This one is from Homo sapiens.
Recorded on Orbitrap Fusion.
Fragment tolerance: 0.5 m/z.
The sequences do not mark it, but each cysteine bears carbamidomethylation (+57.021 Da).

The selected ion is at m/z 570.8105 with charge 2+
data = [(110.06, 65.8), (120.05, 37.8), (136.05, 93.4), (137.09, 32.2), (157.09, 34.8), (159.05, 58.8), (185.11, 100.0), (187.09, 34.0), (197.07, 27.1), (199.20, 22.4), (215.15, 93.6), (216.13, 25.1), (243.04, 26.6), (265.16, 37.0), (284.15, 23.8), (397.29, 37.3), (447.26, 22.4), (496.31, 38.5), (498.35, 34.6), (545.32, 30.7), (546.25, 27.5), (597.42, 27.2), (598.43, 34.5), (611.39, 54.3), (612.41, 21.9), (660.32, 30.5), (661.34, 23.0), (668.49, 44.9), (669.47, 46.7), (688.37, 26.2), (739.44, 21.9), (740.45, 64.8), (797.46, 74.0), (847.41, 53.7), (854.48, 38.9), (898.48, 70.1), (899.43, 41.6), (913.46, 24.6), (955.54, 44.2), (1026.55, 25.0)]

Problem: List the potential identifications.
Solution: ELTGEDVLVR(+10) (prob. 99%)

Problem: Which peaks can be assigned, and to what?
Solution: 185.11 [y(1)], 215.15 [a(2)], 243.04 [b(2)], 284.15 [y(2)], 397.29 [y(3)], 496.31 [y(4)], 611.39 [y(5)], 612.41 [y(5) 13C], 740.45 [y(6)], 797.46 [y(7)], 898.48 [y(8)], 899.43 [y(8) 13C]